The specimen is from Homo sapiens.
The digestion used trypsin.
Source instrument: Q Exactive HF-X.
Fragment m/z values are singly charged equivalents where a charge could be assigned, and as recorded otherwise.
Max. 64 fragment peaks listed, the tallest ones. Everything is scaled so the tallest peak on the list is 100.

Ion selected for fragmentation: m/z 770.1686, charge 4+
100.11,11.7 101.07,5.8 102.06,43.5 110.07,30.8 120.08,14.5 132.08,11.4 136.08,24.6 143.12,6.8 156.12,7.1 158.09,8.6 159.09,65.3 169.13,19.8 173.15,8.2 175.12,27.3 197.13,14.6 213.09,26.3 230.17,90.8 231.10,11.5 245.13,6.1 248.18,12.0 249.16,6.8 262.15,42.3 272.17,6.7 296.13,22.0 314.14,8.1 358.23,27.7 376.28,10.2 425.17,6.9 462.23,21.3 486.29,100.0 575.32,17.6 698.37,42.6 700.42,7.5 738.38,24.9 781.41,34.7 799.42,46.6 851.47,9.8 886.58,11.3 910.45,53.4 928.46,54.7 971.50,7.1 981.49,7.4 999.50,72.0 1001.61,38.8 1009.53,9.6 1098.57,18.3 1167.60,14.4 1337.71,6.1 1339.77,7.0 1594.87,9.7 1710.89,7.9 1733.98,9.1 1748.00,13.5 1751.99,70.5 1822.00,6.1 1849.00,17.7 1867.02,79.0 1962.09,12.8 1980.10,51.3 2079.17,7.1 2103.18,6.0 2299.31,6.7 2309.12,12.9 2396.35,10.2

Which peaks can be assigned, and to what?
175.12 (y1); 262.15 (y2); 462.23 (y4); 575.32 (y5); 738.38 (y6); 851.47 (y7); 1009.53 (y9); 1167.60 (y11); 1337.71 (y13); 1751.99 (y15); 1867.02 (y16); 1980.10 (y17); 2079.17 (y18); 358.23 (b1); 486.29 (b2); 698.37 (b4); 799.42 (b5); 928.46 (b6); 999.50 (b7); 1098.57 (b8); 158.09 (y1-NH3); 245.13 (y2-NH3); 1733.98 (y15-H2O); 1849.00 (y16-H2O); 1962.09 (y17-H2O); 781.41 (b5-H2O); 910.45 (b6-H2O); 981.49 (b7-H2O); 971.50 (a7); 213.09 (int PD); 231.10 (int TE); 296.13 (int PDT-H2O); 314.14 (int PDT); 101.07 (imm. Q); 102.06 (imm. E); 136.08 (imm. Y); 230.17 (cleaved tag)

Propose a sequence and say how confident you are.
[TMT6plex]-QQPDTEAVLN[Deamidated]GK[TMT6plex]GLGTGTLYIAESR
Chance of being right: 98%

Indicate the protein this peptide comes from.
Methylosome subunit pICln (CLNS1A, P54105), residues 19 to 43.

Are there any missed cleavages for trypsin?
n = 1; after K12.

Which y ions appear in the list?
y1, y2, y4, y5, y6, y7, y9, y11, y13, y15, y16, y17 and y18.

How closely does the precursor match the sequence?
Since the calculated m/z is 770.1684, the error works out to +0.2 ppm.